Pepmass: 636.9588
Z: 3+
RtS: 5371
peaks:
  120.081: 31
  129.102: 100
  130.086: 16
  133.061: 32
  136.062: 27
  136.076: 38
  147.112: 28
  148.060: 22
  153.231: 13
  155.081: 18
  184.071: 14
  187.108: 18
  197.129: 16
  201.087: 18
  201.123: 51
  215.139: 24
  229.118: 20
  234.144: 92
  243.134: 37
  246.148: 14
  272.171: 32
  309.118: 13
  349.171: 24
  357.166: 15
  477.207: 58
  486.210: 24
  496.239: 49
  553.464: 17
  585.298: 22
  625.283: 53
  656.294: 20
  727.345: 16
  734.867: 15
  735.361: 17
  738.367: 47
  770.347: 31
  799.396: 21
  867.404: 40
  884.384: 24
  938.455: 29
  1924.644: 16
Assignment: KGPSGNDGGNSAEIEFDSK
Confidence: very high, 99%
Formula: C78H121N23O33 | Error: +2.5 ppm | Explained intensity: 64% | Backbone bonds with an ion: 12 of 18 | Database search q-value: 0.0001 | Protein: GPI anchored protein, putative (AFUA_4G09600, Q4WPK6) | Location: 504-522 | Termini: one end was not made by the enzyme | Order taken from the database: K1-D7
Matched peaks: immonium F (120.081), y1-H2O+ (129.102), y1-NH3+ (130.086), y1+ (147.112), int GP (155.081), int AE (201.087), int EI-CO (215.139), y2+ (234.144), int EI (243.134), y3+ (349.171), b8++ (357.166), b11-H2O++ (477.207), b11++ (486.210), y4+ (496.239), y5+ (625.283), b7+ (656.294), y6+ (738.367), b9+ (770.347), y7+ (867.404), b10+ (884.384), y8+ (938.455)

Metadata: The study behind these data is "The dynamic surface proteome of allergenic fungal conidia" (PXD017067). Recorded for this sample: strain: CEA10; material: resting conidia. Proteins were subjected to digestion with trypsin. The mass spectrometer used for acquisition was Q Exactive.